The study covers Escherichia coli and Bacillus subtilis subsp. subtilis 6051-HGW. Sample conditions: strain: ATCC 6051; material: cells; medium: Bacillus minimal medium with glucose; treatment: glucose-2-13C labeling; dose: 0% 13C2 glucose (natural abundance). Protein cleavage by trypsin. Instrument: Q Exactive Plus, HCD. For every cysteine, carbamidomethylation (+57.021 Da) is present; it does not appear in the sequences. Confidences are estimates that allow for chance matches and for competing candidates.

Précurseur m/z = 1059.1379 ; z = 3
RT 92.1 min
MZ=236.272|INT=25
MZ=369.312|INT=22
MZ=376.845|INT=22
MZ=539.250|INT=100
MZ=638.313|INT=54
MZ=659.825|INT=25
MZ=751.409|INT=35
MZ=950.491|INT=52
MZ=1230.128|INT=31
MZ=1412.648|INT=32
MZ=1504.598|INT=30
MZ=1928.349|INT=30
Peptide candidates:
#1 EYTEHASITDGGNETSASEM(+15.99)VQALVNDYK (60%)
What each peak is:
MZ=236.272|INT=25 n/a
MZ=369.312|INT=22 n/a
MZ=376.845|INT=22 n/a
MZ=539.250|INT=100 y4
MZ=638.313|INT=54 y5
MZ=659.825|INT=25 n/a
MZ=751.409|INT=35 y6
MZ=950.491|INT=52 y8
MZ=1230.128|INT=31 n/a
MZ=1412.648|INT=32 y12
MZ=1504.598|INT=30 b14
MZ=1928.349|INT=30 n/a